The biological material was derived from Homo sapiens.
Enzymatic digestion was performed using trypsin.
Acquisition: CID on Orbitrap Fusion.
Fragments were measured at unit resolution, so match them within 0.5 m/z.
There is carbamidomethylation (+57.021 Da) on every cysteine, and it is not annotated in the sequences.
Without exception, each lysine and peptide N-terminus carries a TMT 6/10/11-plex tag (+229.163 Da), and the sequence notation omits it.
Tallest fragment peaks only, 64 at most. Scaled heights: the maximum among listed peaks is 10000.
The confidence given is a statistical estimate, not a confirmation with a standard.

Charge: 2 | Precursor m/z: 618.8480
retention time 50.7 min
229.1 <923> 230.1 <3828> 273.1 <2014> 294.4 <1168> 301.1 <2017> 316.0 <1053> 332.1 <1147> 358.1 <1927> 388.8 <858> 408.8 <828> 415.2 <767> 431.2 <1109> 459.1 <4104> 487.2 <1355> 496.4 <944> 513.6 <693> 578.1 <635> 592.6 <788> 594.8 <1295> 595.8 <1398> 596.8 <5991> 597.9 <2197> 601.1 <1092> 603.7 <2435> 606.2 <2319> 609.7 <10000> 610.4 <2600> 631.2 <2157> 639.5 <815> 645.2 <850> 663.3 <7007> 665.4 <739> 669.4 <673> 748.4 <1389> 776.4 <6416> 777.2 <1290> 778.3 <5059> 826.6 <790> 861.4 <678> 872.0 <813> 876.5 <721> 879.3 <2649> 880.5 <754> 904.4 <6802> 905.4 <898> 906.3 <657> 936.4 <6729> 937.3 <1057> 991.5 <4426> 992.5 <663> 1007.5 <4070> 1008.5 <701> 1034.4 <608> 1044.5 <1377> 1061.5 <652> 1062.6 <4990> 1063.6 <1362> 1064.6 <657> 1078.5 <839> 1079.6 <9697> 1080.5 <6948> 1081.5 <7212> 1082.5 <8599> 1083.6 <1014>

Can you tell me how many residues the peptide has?
10 amino acid residues.

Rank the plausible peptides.
AGTFGLQSAR
Conf.: 0.99

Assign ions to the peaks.
609.7: prec-H2O(2+); 663.3: b5; 904.4: b7; 936.4: y9; 776.4: b6; 778.3: y7; 1062.6: b9; 991.5: b8; 459.1: b3; 879.3: y8; 606.2: b4; 631.2: y6; 301.1: b1; 273.1: a1; 358.1: b2; 748.4: a6; 1044.5: b9-H2O; 1063.6: b9 iso1; 777.2: b6 iso1; 431.2: a3; 937.3: y9 iso1; 316.0: y6(2+) or y3-NH3; 229.1: y2-NH3; 905.4: b7 iso1; 861.4: y8-H2O; 992.5: b8 iso1; 578.1: a4; 1034.4: a9

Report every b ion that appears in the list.
b1, b2, b3, b4, b5, b6, b7, b8 and b9.

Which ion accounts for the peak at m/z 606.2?
The identity of the m/z 606.2 peak is b4: the first 4 residues (AGTF), charge 1+.